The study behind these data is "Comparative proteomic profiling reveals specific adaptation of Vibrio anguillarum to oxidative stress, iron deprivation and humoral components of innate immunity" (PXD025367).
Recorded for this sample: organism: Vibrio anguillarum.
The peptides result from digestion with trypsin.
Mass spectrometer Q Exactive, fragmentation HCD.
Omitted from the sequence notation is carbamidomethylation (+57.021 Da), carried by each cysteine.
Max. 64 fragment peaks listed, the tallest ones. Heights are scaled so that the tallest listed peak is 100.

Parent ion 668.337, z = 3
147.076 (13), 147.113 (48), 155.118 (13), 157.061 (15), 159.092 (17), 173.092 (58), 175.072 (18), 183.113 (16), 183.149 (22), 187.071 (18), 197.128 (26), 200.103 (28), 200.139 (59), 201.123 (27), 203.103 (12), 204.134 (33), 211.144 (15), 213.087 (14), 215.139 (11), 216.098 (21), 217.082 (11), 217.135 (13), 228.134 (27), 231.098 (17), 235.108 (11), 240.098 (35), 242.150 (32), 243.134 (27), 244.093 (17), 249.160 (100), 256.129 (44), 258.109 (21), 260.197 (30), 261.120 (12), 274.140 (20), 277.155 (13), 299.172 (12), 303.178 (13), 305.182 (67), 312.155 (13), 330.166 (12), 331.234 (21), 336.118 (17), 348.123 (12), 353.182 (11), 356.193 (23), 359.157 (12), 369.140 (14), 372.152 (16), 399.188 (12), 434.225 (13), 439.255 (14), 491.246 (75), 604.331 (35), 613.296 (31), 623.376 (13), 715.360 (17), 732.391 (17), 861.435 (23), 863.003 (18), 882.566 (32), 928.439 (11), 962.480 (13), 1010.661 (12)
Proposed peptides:
1) NLQQEISDLTEQIGETGK - 99%
Mods: none
Theoretical neutral mass: 2001.9855 Da
Share of listed intensity explained: 36%
Backbone bonds with an ion: 13 of 17
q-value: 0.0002
Precursor neutral mass: 2001.989 Da
Residues the ladder does not order: N1-L2, Q4-E5, I6-D8
Explained peaks:
- 147.113: y1
- 200.139: a2
- 204.134: y2
- 228.134: b2
- 299.172: int QIG
- 305.182: y3
- 312.155: int EIS-18
- 330.166: int EIS
- 356.193: b3
- 359.157: int TEQ
- 434.225: y4
- 491.246: y5
- 604.331: y6
- 613.296: b5
- 715.360: y7-17
- 732.391: y7
- 861.435: y8
- 928.439: b8
- 962.480: y9